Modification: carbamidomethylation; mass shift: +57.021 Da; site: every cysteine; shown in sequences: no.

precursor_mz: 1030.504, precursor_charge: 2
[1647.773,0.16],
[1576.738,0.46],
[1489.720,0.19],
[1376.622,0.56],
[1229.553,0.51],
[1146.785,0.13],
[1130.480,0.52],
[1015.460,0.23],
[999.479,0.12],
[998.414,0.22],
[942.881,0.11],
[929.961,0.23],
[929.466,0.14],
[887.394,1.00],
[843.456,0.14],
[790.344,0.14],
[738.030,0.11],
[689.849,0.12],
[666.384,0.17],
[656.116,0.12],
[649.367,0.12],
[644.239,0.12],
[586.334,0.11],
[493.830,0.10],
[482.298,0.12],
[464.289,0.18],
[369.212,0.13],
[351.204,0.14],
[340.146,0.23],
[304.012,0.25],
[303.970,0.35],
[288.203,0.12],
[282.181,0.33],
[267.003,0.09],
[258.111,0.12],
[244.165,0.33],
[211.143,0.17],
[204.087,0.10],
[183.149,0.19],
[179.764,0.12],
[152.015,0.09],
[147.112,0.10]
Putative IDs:
#1 TTPLASLFVDQPGACEEPK [almost certain, 99%]
Modified residues: only the fixed ones
Molecular formula: C90H142N22O31S
Backbone bonds with an ion: 12 of 18
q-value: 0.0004
Neutral mass: 2058.993 Da
What each peak is: y8 887.39, y12 1376.62, y10 1130.48, y11 1229.55, y14 1576.74, internal-PLA 282.18, y2 244.17, y17 2+ 13C 929.96, y9 1015.46, y9-NH3 998.41, internal-PL-CO 183.15, y13 1489.72, internal-PL 211.14, b7-H2O 666.38, y15 1647.77, y17 2+ 929.47, y7 790.34, internal-PLAS 369.21, internal-PGACEE 644.24, internal-PLASL 482.30, y1 147.11

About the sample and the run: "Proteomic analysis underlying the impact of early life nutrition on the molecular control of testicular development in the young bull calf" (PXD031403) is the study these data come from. The sample was taken from Bos taurus. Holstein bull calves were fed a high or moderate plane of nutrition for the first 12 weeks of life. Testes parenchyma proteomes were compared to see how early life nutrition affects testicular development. Recorded for this sample: material: testes parenchyma. The digestion used trypsin. Instrument: Q Exactive; fragmentation: HCD.